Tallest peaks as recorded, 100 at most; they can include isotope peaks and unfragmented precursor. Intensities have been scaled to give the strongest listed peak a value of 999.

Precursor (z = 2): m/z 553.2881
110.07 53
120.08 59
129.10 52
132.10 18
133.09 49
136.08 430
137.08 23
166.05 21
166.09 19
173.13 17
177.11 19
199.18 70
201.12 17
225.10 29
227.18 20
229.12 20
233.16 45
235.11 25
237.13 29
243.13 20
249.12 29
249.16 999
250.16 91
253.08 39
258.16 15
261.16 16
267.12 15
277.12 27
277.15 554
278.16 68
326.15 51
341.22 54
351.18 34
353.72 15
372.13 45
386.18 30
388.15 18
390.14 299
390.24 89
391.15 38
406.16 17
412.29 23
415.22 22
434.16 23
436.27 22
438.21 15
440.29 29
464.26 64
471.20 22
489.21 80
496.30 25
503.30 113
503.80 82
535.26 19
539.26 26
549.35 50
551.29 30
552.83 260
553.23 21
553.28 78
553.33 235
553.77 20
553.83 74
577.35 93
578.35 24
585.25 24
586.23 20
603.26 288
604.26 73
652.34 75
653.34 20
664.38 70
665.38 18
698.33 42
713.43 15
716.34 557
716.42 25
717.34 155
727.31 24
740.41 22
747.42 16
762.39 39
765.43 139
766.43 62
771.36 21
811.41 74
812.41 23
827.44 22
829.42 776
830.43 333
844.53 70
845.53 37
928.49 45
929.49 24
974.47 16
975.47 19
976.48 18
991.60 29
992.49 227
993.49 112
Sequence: IYIINVHSM[+15.9949] (almost certain, 99%)
Modified residues: oxidation on M9 | Formula: C50H80N12O14S | Theoretical neutral mass: 1104.5638 Da | Taxon: Homo sapiens | Neutral mass: 1104.562 Da
Peak labels:
110.07 immonium H
136.08 immonium Y
137.08 immonium Y iso1
166.05 y1
199.18 int. II-CO
225.10 int. HS
227.18 int. II
237.13 int. VH
249.16 a2
250.16 a2 iso1
253.08 y2
277.15 b2
278.16 b2 iso1
326.15 y3-CH4SO
341.22 int. IIN
351.18 int. NVH
372.13 y3-H2O
390.14 y3
390.24 b3
391.15 y3 iso1
415.22 y7 2+
438.21 int. NVHS
440.29 int. IINV
464.26 int. INVH
471.20 y4-H2O
489.21 y4
539.26 y5-CH4SO
585.25 y5-H2O
586.23 y5-NH3
603.26 y5
604.26 y5 iso1
652.34 y6-CH4SO
653.34 y6-CH4SO iso1
698.33 y6-H2O
716.34 y6
717.34 y6 iso1
765.43 y7-CH4SO
766.43 y7-CH4SO iso1
811.41 y7-H2O
812.41 y7-H2O iso1
829.42 y7
830.43 y7 iso1
928.49 y8-CH4SO
929.49 y8-CH4SO iso1
975.47 y8-NH3
976.48 y8-NH3 iso1
992.49 y8
993.49 y8 iso1

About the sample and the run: The sample was taken from Homo sapiens. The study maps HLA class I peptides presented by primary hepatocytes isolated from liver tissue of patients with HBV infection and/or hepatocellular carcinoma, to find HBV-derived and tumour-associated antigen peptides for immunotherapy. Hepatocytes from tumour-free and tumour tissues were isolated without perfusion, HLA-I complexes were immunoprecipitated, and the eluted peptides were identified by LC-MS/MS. Sample details: extract: HLA-I bound peptides (immunoprecipitation). The peptides were measured without protease digestion. Setup: Orbitrap Fusion Lumos, HCD.